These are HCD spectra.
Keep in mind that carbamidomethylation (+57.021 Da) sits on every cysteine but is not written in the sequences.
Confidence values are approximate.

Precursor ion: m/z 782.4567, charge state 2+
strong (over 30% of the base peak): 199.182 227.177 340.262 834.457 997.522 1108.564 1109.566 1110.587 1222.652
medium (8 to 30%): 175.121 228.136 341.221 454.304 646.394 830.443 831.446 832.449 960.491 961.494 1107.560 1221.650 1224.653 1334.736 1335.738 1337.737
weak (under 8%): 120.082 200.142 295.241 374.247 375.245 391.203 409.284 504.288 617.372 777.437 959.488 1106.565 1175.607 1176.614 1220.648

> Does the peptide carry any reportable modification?
No, none.

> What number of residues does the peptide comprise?
Peptide length = 14 residues.

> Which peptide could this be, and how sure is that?
ILINLYGMTAVLSR [0.99]

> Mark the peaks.
175.121 y1
199.182 a2
200.142 internal IN-CO
227.177 b2
228.136 internal IN
340.262 b3
341.221 internal LIN
391.203 internal NLY
454.304 b4
504.288 internal INLY
646.394 y6
777.437 y7
834.457 y8
997.522 y9
1224.653 y11
1337.737 y12

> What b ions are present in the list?
b2, b3 and b4.

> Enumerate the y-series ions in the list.
y1, y6, y7, y8, y9, y11 and y12.

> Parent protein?
Complex I assembly factor ACAD9, mitochondrial (ACAD9, Q9H845), residues 536 to 549.

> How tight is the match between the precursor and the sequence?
+8.6 ppm, based on a calculated m/z of 782.4500.